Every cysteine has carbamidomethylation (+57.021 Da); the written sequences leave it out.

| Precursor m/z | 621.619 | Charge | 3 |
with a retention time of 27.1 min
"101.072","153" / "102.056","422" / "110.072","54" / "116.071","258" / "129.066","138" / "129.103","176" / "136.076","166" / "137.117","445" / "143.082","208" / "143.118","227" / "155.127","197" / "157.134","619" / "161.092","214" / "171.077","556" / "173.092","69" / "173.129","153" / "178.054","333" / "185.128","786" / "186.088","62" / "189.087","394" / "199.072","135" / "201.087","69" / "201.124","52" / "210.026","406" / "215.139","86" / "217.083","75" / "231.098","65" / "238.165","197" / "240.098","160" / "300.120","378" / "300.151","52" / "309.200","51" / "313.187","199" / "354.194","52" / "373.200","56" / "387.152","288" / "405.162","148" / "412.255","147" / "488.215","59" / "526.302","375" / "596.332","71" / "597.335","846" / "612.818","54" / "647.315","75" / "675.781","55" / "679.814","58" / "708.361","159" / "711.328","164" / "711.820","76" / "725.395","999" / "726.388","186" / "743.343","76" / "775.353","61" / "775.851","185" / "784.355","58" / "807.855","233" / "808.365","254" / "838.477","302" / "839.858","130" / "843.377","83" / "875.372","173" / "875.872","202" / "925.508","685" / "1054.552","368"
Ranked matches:
#1 LAEQAER(+10.01)YDDMASAM(+15.99)K(+8.01), probability 60%
#2 LAEQAER(+10.01)YDDM(+15.99)ASAMK(+8.01), probability 10%
Measured neutral mass: 1861.835 Da
Explained peaks, assuming the first:
101.072  Imm-Q
102.056  Imm-E
136.076  Imm-Y
137.117  y1-H2O
155.127  y1
157.134  a2
185.128  b2
238.165  y2-CH4SO
309.200  y3-CH4SO
373.200  y3
675.781  y11++
743.343  y13-CH4SO++
775.353  y13++
839.858  y14++
843.377  y15-CH4SO++
875.372  y15++
875.872  y15++ isotope

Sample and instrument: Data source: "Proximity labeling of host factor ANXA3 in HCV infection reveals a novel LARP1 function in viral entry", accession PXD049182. Sample details: organism: Homo sapiens; hepatitis C virus; strain: Huh7.5; material: cell lysate streptavidin pull-down; extract: biotinylated proteins, streptavidin enrichment, in-gel trypsin digest. The digestion used trypsin. Precursors were fragmented using HCD; instrument: Q Exactive.